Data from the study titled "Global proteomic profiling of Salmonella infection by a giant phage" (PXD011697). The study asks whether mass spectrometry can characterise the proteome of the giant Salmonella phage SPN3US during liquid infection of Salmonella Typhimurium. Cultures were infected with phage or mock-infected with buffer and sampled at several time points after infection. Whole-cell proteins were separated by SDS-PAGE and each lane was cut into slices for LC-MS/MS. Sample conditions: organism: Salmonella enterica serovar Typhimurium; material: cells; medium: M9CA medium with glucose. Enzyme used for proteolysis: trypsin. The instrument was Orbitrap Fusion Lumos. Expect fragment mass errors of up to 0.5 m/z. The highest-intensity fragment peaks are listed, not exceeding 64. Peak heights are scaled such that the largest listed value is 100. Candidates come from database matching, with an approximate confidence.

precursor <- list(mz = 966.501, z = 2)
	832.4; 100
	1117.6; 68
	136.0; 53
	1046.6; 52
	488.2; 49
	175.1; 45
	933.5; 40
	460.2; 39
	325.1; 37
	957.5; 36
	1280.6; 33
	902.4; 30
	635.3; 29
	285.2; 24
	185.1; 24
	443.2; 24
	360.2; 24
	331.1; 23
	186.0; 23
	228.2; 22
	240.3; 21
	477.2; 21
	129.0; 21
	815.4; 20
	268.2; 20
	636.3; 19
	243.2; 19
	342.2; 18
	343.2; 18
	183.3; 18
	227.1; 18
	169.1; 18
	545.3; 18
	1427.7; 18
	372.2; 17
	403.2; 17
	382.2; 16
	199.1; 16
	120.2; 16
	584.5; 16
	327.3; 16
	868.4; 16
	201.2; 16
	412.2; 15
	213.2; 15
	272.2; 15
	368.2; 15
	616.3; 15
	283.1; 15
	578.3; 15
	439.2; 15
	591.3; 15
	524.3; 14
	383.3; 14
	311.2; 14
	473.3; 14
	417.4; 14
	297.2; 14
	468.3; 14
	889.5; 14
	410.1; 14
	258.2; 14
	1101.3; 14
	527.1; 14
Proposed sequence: QGVGYFYALTPVYLANR, 99%
Modifications: none | Monoisotopic mass: 1930.9941 Da | Bond coverage: 13 of 16 | Observed mass: 1930.987 Da
Fragment annotation: y1 175.1; y3 360.2; y4 473.3; y5 636.3; y7 832.4; y8 933.5; y9 1046.6; y10 1117.6; y11 1280.6; y12 1427.7; y16^2 902.4; b3 285.2; b4 342.2; b7 815.4; b2-NH3 169.1; b3-NH3 268.2; b4-NH3 325.1; b5-NH3 488.2; b6-NH3 635.3; b8-H2O 868.4; a5 477.2; p-H2O^2 957.5; F immonium 120.2; Y immonium 136.0